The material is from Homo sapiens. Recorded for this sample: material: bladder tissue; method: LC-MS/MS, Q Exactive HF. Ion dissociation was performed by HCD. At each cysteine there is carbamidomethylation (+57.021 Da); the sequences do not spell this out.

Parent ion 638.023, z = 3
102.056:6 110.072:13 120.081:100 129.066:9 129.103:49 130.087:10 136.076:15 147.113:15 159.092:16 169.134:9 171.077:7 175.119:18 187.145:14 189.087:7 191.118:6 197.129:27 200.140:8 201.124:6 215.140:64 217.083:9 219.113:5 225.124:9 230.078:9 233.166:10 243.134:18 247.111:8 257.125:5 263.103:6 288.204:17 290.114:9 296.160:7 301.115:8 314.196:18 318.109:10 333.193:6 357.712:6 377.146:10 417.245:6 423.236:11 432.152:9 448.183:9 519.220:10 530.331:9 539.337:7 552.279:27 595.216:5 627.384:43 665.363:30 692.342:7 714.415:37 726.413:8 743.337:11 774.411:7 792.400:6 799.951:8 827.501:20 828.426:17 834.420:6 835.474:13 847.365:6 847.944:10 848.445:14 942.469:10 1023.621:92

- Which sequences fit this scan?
  ELAFDNAKPVISPLELR
Estimated probability: 99%

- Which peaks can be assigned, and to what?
  120.081 F immonium, 1023.621 y9+, 215.140 a2+, 627.384 y5+, 714.415 y6+, 197.129 int PV, 827.501 y7+, 243.134 b2+, 314.196 y5++, 175.119 y1+, 288.204 y2+, 835.474 y15++, 743.337 b7-H2O+, 377.146 int FDN, 225.124 b2-H2O+, 169.134 int PV-CO, 530.331 y4+, 448.183 int AFDN, 230.078 int DN, 200.140 int AK, 301.115 int DNA, 726.413 y13++, 799.951 y14++, 296.160 b3-H2O+, 357.712 y6++, 102.056 a1+, 191.118 int AF-CO, 201.124 int IS, 417.245 y3+, 263.103 int FD, 219.113 int AF